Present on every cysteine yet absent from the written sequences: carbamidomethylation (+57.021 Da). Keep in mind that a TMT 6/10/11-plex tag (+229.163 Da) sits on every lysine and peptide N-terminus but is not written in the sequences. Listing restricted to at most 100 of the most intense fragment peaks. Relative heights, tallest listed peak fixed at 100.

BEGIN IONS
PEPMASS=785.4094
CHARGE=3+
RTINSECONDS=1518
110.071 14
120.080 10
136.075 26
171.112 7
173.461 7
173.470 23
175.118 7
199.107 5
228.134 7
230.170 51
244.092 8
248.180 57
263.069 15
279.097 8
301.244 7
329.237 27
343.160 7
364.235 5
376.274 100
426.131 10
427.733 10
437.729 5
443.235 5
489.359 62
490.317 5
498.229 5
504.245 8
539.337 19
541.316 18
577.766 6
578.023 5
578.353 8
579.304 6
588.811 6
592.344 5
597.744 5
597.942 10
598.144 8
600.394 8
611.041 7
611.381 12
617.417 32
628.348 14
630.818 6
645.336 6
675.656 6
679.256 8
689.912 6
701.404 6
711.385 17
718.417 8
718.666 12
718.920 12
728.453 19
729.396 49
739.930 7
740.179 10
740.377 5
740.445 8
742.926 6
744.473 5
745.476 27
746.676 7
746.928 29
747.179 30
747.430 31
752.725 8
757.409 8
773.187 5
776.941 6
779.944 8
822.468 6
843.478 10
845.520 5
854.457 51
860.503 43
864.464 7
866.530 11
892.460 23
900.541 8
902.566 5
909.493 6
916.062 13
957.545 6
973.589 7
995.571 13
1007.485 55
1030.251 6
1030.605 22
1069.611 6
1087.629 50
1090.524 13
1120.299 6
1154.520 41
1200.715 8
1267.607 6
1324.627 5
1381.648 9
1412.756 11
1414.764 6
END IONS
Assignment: VPDSTYDM[Oxidation]IGGLDQQIK (0.90)
PTMs: oxidation on M8 | Chemical formula: C97[13C]8H170N22[15N]2O34S | Calculated mass: 2353.2241 Da | Error: -7.5 ppm | Intensity explained: 57% | Protein: 26S proteasome regulatory subunit 8 homolog (CTHT_0007690, G0RYS1) | Precursor neutral mass: 2353.206 Da
Labelled peaks:
136.075  imm(Y)
171.112  internal IG
228.134  internal IGG
230.170  tag ion
244.092  internal DQ
263.069  internal DM[Oxidation]
279.097  internal YD
301.244  a1
329.237  b1
343.160  internal GGLD
376.274  y1
426.131  internal YDM[Oxidation]
489.359  y2
541.316  b3
592.344  y9-NH3(2+)
600.394  y3-NH3
617.417  y3
628.348  b4
679.256  internal PDSTYD
701.404  a5
711.385  b5-H2O
728.453  y4-NH3
729.396  b5
745.476  y4
843.478  y5-NH3
860.503  y5
864.464  a6
892.460  b6
973.589  y6
1007.485  b7
1030.605  y7
1069.611  y8-H2O
1087.629  y8
1090.524  b8-CH4SO
1154.520  b8
1200.715  y9
1267.607  b9
1324.627  b10
1381.648  b11

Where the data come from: Species sampled: Thermochaetoides thermophila. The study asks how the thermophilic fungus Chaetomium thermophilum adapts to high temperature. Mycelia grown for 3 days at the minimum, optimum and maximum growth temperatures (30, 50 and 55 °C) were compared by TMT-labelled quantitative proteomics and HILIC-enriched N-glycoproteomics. Sample conditions: strain: CGMCC 3.17990; material: mycelium; medium: CCM medium; time: 3 days growth; temperature: 30, 50 and 55 °C mixed in one TMT set; fraction: 18. Proteins were proteolysed with trypsin. MS/MS on Q Exactive Plus, fragmentation by HCD.